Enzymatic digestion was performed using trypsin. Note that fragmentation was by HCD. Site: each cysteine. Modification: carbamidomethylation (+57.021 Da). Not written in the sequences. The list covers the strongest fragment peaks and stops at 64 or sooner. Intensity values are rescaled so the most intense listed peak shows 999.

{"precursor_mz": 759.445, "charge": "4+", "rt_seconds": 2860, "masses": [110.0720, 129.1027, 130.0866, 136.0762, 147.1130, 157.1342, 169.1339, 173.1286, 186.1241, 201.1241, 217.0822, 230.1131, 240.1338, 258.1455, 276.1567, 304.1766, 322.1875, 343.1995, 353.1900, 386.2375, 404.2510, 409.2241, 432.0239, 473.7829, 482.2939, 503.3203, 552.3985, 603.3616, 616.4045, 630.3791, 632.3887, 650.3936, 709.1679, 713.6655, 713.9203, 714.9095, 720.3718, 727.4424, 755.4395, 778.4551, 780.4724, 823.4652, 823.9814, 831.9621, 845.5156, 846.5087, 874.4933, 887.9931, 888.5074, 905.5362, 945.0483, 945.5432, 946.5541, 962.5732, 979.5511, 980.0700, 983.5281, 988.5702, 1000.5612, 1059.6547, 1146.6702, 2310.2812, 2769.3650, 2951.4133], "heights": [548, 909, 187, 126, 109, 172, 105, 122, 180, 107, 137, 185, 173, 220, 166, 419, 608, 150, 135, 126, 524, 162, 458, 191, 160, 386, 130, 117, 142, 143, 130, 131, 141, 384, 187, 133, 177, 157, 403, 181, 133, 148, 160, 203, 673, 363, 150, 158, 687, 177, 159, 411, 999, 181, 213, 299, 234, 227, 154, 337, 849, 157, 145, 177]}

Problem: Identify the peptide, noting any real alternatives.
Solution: ALHSKLQALGKIESEGLLSLTTQLVKEK
Certainty: very high, 99%
Next best: none

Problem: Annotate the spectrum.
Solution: 147.1130: y_1; 276.1567: y_2; 404.2510: y_3; 503.3203: y_4; 616.4045: y_5; 845.5156: y_7; 946.5541: y_8; 473.7829: y_8(2+); 1059.6547: y_9; 1146.6702: y_10; 630.3791: y_11(2+); 823.4652: y_15(2+); 887.9931: y_16(2+); 322.1875: b_3; 409.2241: b_4; 650.3936: b_6; 778.4551: b_7; 962.5732: b_9; 831.9621: b_16(2+); 888.5074: b_17(2+); 945.0483: b_18(2+); 988.5702: b_19(2+); 129.1027: y_1-H2O; 130.0866: y_1-NH3; 258.1455: y_2-H2O; 386.2375: y_3-H2O; 727.4424: y_6-NH3; 304.1766: b_3-H2O; 632.3887: b_6-H2O; 945.5432: b_9-NH3; 979.5511: b_19-H2O(2+); 157.1342: a_2; 173.1286: int LS-CO; 186.1241: int GK; 201.1241: int LS; 217.0822: int ES; 230.1131: int TQ; 343.1995: int TQL; 110.0720: imm. H

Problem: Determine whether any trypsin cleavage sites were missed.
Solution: The number of missed sites is 3: after K5, K11 and K26.